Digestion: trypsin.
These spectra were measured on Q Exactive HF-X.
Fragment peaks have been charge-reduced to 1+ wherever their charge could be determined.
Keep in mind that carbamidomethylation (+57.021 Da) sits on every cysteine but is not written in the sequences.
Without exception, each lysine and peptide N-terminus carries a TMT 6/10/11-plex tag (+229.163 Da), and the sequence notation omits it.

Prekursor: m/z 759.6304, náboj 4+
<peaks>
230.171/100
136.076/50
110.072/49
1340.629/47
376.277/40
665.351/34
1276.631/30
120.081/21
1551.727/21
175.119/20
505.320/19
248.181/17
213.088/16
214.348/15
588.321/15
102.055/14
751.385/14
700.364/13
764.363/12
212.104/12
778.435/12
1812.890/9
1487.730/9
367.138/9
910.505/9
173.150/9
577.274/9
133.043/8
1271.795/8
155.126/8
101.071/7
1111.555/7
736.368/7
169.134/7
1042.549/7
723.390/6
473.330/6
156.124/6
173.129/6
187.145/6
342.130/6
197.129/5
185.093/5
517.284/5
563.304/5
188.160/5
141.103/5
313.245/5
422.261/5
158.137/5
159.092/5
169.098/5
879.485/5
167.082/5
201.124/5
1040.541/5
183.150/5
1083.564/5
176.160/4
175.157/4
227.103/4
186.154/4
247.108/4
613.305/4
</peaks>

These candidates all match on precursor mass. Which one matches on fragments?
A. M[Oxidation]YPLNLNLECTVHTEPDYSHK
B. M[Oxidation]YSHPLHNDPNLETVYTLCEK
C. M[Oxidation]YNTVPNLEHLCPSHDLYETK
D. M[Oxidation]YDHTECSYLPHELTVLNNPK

B, i.e. M[Oxidation]YSHPLHNDPNLETVYTLCEK. The b and y ion matches total 1 for A, 11 for B, 1 for C and 2 for D.

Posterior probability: 0.99
Ion assignments: 230.171 [intact tag], 136.076 [imm Y], 110.072 [imm H], 1340.629 [b9], 376.277 [y1], 665.351 [y3], 1276.631 [b9-CH4SO], 1551.727 [b11], 505.320 [y2], 102.055 [imm E], 700.364 [b4-CH4SO], 764.363 [b4], 778.435 [y4], 1487.730 [b11-CH4SO], 367.138 [int HND], 910.505 [b6-CH4SO], 577.274 [int PLHND], 133.043 [imm C(cam)], 1111.555 [b7], 736.368 [a4], 1042.549 [y6], 563.304 [b3-CH4SO], 879.485 [y5], 1083.564 [a7], 613.305 [b8++]